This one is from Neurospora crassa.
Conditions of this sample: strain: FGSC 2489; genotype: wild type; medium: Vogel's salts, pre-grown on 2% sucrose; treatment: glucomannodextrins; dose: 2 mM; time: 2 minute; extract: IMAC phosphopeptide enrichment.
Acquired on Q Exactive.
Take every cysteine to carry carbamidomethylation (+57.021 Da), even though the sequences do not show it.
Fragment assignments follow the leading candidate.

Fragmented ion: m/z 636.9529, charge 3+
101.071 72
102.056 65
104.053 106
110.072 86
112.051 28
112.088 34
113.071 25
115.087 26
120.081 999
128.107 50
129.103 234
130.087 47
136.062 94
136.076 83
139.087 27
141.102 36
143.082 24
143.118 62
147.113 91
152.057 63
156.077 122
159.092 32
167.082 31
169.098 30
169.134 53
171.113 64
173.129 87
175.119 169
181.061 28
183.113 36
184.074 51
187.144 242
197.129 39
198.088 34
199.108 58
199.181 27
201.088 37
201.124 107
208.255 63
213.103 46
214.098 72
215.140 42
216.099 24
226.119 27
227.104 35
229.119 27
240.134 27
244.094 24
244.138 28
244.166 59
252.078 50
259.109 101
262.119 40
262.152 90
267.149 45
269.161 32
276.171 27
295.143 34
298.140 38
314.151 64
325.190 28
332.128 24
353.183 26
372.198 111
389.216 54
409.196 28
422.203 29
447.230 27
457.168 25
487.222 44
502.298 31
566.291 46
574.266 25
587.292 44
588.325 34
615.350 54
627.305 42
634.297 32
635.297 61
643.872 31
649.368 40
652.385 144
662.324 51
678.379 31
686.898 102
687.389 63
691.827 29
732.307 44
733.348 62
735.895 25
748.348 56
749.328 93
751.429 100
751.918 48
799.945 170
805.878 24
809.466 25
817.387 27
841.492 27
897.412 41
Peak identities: none
Suggested sequence: unknown